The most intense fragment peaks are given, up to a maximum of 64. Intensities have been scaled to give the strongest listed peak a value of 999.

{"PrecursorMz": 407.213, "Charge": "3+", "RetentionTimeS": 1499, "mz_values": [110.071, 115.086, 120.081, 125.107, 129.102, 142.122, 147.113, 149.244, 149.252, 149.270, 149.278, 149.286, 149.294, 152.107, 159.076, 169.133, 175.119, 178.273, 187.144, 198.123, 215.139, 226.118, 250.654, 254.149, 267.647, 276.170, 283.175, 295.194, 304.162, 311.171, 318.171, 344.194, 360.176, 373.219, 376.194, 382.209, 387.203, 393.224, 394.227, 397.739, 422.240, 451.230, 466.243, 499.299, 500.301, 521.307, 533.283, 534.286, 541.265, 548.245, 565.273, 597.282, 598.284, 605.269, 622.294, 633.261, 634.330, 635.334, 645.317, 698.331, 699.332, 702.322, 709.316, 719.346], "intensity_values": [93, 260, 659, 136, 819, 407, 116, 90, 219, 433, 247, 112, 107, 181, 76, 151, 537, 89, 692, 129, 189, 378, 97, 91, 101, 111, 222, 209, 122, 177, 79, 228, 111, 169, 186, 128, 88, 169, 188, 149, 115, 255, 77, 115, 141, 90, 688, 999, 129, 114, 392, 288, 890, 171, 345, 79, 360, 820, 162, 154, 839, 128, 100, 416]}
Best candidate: FKPQPGNFER
Est. probability: 0.99
Intensity explained: 25%
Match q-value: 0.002
From protein: Sorting and assembly machinery component 50 homolog (Samm50, Q8BGH2)
Location: 177-186
Neutral mass: 1218.617 Da
Cleavage: one end was not made by the enzyme
Order taken from the database: F1-K2
Peak assignments:
F immonium	120.08
y1	175.12
y3++	226.12
b2	276.17
y2	304.16
y6++	360.18
b3	373.22
b7-H2O++	376.19
y3	451.23
y4-NH3	548.25
y4	565.27
y5-NH3	605.27
y5	622.29
y6-NH3	702.32
y6	719.35

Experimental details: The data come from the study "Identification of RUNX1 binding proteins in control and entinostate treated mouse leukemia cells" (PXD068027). The sample is from Mus musculus. Recorded for this sample: strain: CM+ leukemia cells (Cbfb+/56M, Mx1-Cre+), mixed C57BL/6;129S background; material: leukemia cells, nuclear lysate; health: acute myeloid leukemia; treatment: entinostat; time: 24 h; extract: anti-RUNX1 immunoprecipitation. Cleavage enzyme: trypsin. The instrument in this experiment was Orbitrap Fusion Lumos; ions were fragmented by HCD.